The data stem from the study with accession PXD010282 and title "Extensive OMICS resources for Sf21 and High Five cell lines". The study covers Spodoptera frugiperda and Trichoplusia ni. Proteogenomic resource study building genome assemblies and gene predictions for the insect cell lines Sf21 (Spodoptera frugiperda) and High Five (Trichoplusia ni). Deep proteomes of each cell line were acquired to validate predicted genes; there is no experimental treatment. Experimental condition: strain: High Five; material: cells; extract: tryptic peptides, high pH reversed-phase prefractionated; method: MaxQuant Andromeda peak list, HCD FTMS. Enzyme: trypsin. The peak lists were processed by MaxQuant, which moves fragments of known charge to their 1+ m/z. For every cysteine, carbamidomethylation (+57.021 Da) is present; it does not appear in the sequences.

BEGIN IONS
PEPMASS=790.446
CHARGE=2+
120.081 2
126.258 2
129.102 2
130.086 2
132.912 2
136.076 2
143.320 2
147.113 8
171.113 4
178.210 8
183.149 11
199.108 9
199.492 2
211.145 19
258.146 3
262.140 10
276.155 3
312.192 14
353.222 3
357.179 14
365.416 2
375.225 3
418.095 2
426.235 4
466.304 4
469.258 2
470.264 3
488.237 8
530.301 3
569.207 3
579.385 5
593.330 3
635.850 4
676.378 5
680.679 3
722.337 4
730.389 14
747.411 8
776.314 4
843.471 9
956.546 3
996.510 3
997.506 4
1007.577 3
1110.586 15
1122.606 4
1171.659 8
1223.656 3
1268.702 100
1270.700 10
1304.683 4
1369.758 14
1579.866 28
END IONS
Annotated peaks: Imm-F at 120.081, y1-H2O at 129.102, y1-NH3 at 130.086, y1 at 147.113, PT-CO internal at 171.113, a2 at 183.149, PT internal at 199.108, b2 at 211.145, y2 at 262.140, b3 at 312.192, y3 at 375.225, PGSAL internal at 426.235, LHAF internal at 469.258, y8-NH3++ at 470.264, y5 at 593.330, y13-H2O++ at 676.378, y6 at 730.389, y7 at 843.471, y11 at 1171.659, y12 at 1268.702, y13 at 1369.758
ID: LPTPGSALLHAFIDK, secure
Modifications: none; Elemental formula: C74H118N18O20; Share of listed intensity explained: 60%; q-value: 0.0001; Residues the ladder does not order: L1-P2, G5-L8, A11-F12